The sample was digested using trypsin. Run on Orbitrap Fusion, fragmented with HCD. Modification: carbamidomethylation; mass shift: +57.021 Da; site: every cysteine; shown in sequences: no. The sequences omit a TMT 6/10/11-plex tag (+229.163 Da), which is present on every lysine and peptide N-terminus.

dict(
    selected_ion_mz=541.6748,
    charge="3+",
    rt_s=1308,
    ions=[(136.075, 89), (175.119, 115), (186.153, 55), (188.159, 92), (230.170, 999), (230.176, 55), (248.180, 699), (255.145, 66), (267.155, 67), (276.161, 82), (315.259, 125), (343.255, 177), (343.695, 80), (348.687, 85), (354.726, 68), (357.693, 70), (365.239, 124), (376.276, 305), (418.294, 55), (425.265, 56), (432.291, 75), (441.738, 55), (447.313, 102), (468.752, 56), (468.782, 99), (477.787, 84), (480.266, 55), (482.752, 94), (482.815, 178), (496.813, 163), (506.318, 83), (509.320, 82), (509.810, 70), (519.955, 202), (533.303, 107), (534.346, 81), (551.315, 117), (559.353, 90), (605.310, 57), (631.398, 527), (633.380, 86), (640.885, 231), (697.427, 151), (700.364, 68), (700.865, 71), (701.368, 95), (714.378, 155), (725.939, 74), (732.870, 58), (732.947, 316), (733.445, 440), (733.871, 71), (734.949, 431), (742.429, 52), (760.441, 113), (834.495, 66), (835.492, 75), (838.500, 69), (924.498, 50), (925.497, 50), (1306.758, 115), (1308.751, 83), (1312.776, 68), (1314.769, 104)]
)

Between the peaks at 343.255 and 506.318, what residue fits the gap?
Measured gap 163.063 versus residue mass 163.063: a match to tyrosine (Y).

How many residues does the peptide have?
Peptide length = 8 residues.

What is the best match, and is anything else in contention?
LYKEPSAK, 99%

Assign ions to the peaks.
136.075 -> Imm-Y, 230.170 -> cleaved tag, 315.259 -> a1, 343.255 -> b1, 376.276 -> y1, 432.291 -> b3²⁺, 447.313 -> y2, 496.813 -> b4²⁺, 506.318 -> b2, 534.346 -> y3, 559.353 -> y6²⁺, 631.398 -> y4, 640.885 -> y7²⁺, 742.429 -> y5-H2O, 760.441 -> y5

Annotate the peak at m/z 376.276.
m/z: 376.276 | Ion: y1 | Description: the last residue (K), charge 1+

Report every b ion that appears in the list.
b1, b2, b3 and b4.

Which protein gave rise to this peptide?
Calmodulin-regulated spectrin-associated protein 2 (Camsap2, D4AEC2), residues 1333 to 1340; the same sequence is also encoded elsewhere (other genes: 1).